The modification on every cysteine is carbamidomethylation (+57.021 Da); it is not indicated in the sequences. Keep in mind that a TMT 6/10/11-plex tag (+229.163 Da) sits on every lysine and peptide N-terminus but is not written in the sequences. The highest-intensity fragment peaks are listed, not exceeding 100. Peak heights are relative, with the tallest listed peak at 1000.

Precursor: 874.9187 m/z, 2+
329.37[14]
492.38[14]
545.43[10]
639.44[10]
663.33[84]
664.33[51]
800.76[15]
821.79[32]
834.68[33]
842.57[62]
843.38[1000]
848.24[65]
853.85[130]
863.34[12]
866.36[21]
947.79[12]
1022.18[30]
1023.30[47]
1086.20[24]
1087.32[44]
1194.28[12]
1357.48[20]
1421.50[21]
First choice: VYFGM(+15.99)QDGSVNMR, 0.90
Mods: oxidation on M5
Chemical formula: C72[13C]4H118N19[15N]O23S2
Monoisotopic mass: 1747.8225 Da
Error: +0.2 ppm
Bond coverage: 4 of 12
Source protein: Ribose-5-phosphate isomerase (RPIA, P49247)
Position in protein: 294-306
Organism: Homo sapiens
Neutral mass: 1747.823 Da
Stretches of unproven order: V1-Y2, G4-M5, Q6-D7, G8-R13
Interpreted peaks: b2 492.38; b3 639.44; y6 663.33; b5 843.38

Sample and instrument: Origin (species): Homo sapiens. The sample: run type: fraction series; material: hiPSC-derived pancreatic endocrine cells and adult pancreatic islets (mixed in TMT pool); extract: basic pH reversed-phase peptide fraction. Digested with trypsin. The measurements used Orbitrap Fusion as the mass spectrometer and CID for fragmentation. The fragment scans are low resolution (about ±0.5 m/z).